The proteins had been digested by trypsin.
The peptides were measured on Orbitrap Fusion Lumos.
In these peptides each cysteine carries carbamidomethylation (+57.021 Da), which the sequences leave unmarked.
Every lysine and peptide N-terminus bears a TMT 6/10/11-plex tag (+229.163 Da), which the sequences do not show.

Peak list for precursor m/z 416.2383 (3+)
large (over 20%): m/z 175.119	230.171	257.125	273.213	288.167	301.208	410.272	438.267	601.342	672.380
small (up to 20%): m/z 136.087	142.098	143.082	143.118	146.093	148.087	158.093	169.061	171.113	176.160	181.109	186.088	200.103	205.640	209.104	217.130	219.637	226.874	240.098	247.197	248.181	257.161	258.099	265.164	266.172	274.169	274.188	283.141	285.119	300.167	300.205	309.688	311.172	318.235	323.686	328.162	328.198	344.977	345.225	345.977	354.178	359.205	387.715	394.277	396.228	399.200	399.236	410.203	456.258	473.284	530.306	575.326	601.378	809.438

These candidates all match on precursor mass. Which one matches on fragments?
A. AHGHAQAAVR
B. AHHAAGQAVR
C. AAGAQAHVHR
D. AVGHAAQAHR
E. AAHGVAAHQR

Answer: B, AHHAAGQAVR. b and y ions with a match: 7 for A, 16 for B, 2 for C, 2 for D and 2 for E.

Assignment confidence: high
Explained peaks:
438.267,b2
301.208,b1
410.272,a2
230.171,intact tag
175.119,y1
601.342,y6
273.213,a1
257.125,AGQ internal
672.380,y7
288.167,b3(2+)
328.162,AAGQ internal
186.088,GQ internal
530.306,y5
158.093,y1-NH3
257.161,y2-NH3
181.109,HA-CO internal
328.198,y3-NH3
209.104,HA internal
171.113,AV internal
323.686,b4(2+)
345.225,y3
143.118,AV-CO internal
387.715,b6(2+)
575.326,b3
143.082,AA internal
274.188,y2
359.205,b5(2+)
473.284,y4
809.438,y8
456.258,y4-NH3
200.103,QA internal
219.637,b2(2+)